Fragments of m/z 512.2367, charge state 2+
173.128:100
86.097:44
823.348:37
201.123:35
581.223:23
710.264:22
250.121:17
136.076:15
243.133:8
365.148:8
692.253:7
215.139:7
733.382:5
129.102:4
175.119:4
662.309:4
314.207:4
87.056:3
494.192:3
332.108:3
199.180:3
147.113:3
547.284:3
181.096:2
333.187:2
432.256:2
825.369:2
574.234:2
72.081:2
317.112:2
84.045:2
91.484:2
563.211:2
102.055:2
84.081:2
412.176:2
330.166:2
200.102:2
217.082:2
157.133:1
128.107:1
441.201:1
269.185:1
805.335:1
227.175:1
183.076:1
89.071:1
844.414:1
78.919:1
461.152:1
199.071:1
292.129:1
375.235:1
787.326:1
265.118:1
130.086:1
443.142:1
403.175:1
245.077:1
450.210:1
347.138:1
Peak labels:
mz,ion
173.128,a2
86.097,imm L/I
823.348,y7
201.123,b2
581.223,y5
710.264,y6
250.121,y2
243.133,internal LE
365.148,y3
692.253,y6-18
215.139,internal LE-28
129.102,y1-18
314.207,b3
494.192,y4
332.108,internal SED
199.180,internal LL-28
147.113,y1
84.045,imm E-18
563.211,y5-18
102.055,imm E
84.081,imm K-17
412.176,y7^2
330.166,internal LES
217.082,internal ES
805.335,y7-18
227.175,internal LL
461.152,internal ESED
199.071,internal ES-18
130.086,y1-17
403.175,y7-18^2
245.077,internal ED
347.138,y3-18
Peptide: SLLESEDCK - high, 99%
Mods: none
Elemental formula: C41H70N10O18S
Theoretical neutral mass: 1022.4590 Da
Precursor error: -0.2 ppm
Cleavages seen: 7 of 8
Order taken from the database: S1-L2

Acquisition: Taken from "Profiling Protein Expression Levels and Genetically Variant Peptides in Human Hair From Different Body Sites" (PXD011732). Species: Homo sapiens. The peptides come from proteins digested with trypsin. The peptide ions were fragmented by HCD; the mass spectrometer was Q Exactive.